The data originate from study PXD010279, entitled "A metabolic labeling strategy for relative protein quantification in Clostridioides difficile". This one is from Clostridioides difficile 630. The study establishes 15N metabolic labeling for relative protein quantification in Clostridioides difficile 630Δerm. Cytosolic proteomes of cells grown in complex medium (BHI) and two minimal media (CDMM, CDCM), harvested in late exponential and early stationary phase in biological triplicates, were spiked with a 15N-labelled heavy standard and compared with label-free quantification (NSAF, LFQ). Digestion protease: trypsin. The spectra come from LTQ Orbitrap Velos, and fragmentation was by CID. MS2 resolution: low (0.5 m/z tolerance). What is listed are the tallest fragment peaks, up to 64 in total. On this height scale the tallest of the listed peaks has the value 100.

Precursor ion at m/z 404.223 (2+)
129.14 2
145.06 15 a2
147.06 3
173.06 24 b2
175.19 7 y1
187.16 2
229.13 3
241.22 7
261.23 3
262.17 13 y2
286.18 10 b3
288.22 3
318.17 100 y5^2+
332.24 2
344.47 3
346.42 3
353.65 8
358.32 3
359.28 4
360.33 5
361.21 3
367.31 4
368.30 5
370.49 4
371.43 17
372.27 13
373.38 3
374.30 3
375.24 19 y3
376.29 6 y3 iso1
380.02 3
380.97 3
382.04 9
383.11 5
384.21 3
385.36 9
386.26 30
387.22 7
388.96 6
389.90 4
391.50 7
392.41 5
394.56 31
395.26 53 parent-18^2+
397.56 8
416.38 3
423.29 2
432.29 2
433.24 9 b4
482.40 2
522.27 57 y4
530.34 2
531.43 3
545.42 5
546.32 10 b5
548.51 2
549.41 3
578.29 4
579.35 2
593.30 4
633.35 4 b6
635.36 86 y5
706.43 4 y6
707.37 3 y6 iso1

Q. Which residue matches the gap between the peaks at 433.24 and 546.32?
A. A residue mass of 113.08, that of leucine or isoleucine (L/I), matches the observed gap of 113.08.

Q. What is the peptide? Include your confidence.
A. TAIM(+15.99)LSR
Posterior probability: 99%

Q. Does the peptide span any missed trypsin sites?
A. Zero.

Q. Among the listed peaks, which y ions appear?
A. y1, y2, y3, y4, y5 and y6.

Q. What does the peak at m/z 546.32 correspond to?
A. The peak at m/z 546.32 is assigned to b5, which represents the first 5 residues (TAIML), charge 1+.

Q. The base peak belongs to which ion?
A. Peak at m/z 318.17, assigned y5^2+: the last 5 residues (IMLSR), charge 2+.